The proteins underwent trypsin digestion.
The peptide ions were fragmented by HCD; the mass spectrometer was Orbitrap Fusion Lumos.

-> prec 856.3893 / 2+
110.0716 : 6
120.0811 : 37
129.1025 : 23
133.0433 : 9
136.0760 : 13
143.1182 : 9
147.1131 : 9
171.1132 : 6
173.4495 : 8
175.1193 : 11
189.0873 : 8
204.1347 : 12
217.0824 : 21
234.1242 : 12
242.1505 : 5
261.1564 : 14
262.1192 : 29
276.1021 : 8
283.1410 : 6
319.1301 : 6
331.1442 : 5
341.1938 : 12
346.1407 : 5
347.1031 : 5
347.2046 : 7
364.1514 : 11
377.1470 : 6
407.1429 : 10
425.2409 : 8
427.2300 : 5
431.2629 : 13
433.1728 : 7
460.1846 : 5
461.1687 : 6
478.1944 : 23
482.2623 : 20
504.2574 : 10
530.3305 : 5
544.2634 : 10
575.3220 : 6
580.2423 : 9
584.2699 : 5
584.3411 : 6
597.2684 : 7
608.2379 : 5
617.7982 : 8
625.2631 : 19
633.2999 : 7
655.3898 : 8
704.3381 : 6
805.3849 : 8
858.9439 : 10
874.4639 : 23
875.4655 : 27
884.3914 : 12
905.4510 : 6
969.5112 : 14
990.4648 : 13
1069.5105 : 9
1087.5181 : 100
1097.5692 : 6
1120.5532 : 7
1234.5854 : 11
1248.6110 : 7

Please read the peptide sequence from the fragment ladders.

The 2+ precursor at m/z 856.3893 corresponds to a neutral mass of 1710.764 Da.

y-ion ladder, read starting at the C-terminus, from H2O plus a proton (19.018):
y1 147.1131: +128.0953 = K
y2 204.1347: +57.0216 = G
y3 341.1938: +137.0591 = H
y4 504.2574: +163.0636 = Y
y5 633.2999: +129.0425 = E
y6 704.3381: +71.0382 = A
y7 805.3849: +101.0468 = T
y9 990.4648: +185.0799 = tentatively A + N, or G + Q, order unknown
y10 1087.5181: +97.0533 = P
y11 1234.5854: +147.0673 = F
Intact peptide (MH+) less the final y ion: 477.19 = residues left unassigned

We read the b series from the N-terminus, starting from a proton (1.007):
b2 217.0824: +216.0751 = tentatively D + T, or E + S, order unknown
b3 364.1514: +147.0690 = F
b4 478.1944: +114.0430 = N
b5 625.2631: +147.0687 = F

What the steps support is <216.0751>FNFP<185.0799>TAEYHGK; they leave the rest open.

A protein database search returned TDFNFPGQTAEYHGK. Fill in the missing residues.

The gap of 216.0751 is TD, calculated 216.075.
The gap of 185.0799 is GQ, calculated 185.080.
The peptide's calculated mass is 1710.764 Da.

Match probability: 99%
Peak identities: imm(H) 110.0716 | imm(F) 120.0811 | y(1)-H2O 129.1025 | imm(Y) 136.0760 | y(1) 147.1131 | a(2) 189.0873 | y(2) 204.1347 | b(2) 217.0824 | internal-FN-CO 234.1242 | internal-FN 262.1192 | internal-PGQ 283.1410 | y(3) 341.1938 | b(3)-H2O 346.1407 | b(3) 364.1514 | internal-DFN 377.1470 | b(4)-H2O 460.1846 | b(4)-NH3 461.1687 | b(4) 478.1944 | y(4) 504.2574 | y(10)++ 544.2634 | internal-PGQTAE 584.2699 | a(5) 597.2684 | b(5)-NH3 608.2379 | y(11)++ 617.7982 | b(5) 625.2631 | y(5) 633.2999 | y(6) 704.3381 | y(7) 805.3849 | y(9) 990.4648 | y(10)-H2O 1069.5105 | y(10) 1087.5181 | y(11) 1234.5854